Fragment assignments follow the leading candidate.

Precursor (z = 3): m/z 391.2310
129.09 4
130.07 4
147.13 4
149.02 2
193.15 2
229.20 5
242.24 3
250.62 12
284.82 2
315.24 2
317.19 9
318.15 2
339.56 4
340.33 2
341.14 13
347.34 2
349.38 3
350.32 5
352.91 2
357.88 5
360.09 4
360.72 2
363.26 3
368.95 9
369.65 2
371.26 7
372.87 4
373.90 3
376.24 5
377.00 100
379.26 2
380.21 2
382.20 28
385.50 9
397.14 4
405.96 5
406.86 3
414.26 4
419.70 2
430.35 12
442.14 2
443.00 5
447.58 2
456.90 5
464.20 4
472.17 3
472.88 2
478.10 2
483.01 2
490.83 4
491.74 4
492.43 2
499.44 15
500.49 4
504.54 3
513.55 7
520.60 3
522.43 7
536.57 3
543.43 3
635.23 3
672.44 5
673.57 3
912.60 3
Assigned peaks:
m/z 147.13: y1
m/z 317.19: y3
m/z 430.35: y4
m/z 543.43: y5
m/z 672.44: y6
m/z 536.57: y9(2+)
m/z 229.20: b2
m/z 250.62: b4(2+)
m/z 912.60: b8
m/z 456.90: b8(2+)
m/z 513.55: b9(2+)
Assignment: (+43.01)-GKRDELLGLK
Estimated confidence: good, 85%
Other candidates: nothing close
Calculated monoisotopic mass: 1170.6721 Da; Mass error: -0.8 ppm; Intensity explained: 18%; Bond coverage: 8 of 9; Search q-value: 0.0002; Organism: Bacillus subtilis; Measured neutral mass: 1170.671 Da

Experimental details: Species sampled: Bacillus subtilis subsp. subtilis str. 168. Conditions of this sample: strain: 168 trp+; material: cells; extract: Lys-C digest; method: LTQ Orbitrap Elite, CID. Fragmentation = CID. Expect fragment mass errors of up to 0.5 m/z.